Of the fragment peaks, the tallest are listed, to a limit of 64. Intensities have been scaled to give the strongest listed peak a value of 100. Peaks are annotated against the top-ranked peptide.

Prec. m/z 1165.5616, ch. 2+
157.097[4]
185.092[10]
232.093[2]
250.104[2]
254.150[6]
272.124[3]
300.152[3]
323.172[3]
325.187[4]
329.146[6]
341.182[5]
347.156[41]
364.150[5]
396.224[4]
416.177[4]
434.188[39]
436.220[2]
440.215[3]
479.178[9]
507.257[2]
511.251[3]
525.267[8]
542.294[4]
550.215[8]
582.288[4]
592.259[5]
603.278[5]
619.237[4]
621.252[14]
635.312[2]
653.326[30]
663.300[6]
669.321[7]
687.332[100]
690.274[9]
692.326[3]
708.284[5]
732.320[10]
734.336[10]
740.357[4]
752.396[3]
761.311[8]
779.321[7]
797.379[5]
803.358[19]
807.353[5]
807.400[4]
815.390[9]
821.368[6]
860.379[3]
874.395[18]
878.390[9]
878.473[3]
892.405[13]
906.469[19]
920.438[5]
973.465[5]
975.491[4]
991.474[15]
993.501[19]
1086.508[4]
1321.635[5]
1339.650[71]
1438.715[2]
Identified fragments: {"y3+": 250.104, "y4+": 347.156, "y5+": 434.188, "y8+": 687.332, "y9+": 815.390, "y12+": 1086.508, "y15+": 1339.650, "y16+": 1438.715, "b3+": 300.152, "b5+": 592.259, "b6+": 663.300, "b7+": 734.336, "b8+": 821.368, "b9+": 892.405, "b10+": 991.474, "y3-H2O+": 232.093, "y4-H2O+": 329.146, "y5-H2O+": 416.177, "y8-H2O+": 669.321, "y9-H2O+": 797.379, "y15-H2O+": 1321.635, "b8-H2O+": 803.358, "b9-H2O+": 874.395, "b10-H2O+": 973.465, "int GV": 157.097, "int SP": 185.092, "int VPG": 254.150, "int EAA": 272.124, "int AVPG": 325.187, "int PGVS": 341.182, "int YEA": 364.150, "int PGVAA": 396.224, "int ADYE": 479.178, "int PGVAAE": 525.267}
Top candidate: IADYEAASAVPGVAAEQPGVSPSGS (prob. 0.99)
Modified residues: none
Calculated mass: 2329.1074 Da
Explained intensity: 69%
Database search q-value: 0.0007
Protein match: Mitochondrial import inner membrane translocase subunit Tim10 B (TIMM10B, Q9Y5J6)

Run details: Origin (species): Homo sapiens. Conditions of this sample: strain: HEK293; material: cell lysate pull-down (bound fraction); extract: nanotrap immunoprecipitation. The peptides result from digestion with trypsin. These spectra were measured on Q Exactive HF. Peaks come from MaxQuant's processed lists, in which most multiply charged fragments are given as 1+.